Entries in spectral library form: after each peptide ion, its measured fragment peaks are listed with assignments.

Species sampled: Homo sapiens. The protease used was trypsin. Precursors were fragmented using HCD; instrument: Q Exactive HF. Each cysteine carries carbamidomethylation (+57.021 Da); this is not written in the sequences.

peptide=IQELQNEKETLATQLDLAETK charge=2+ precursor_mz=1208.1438
242.149  37 "b2"
248.161  18 "y2"
359.193  16 "y3-H2O"
371.192  60 "b3"
448.241  44 "y4"
484.274  13 "b4"
553.308  14
561.323  49 "y5"
676.352  38 "y6"
726.375  14 "b6"
765.363  16
789.442  14 "y7"
807.782  14
855.419  36 "b7"
879.357  18
900.933  100
917.490  17 "y8"
928.480  16
957.223  42
978.168  35
999.291  51
1018.529  40 "y9"
1023.019  15
1047.410  34
1079.575  18
1088.746  41
1088.978  44
1195.202  56
1199.631  54 "precursor-NH3++"
1202.661  20 "y11"
1235.379  24
1235.645  16
1303.714  37 "y12"
1432.743  16 "y13"
1746.853  16
Estimated confidence: fairly high, 90%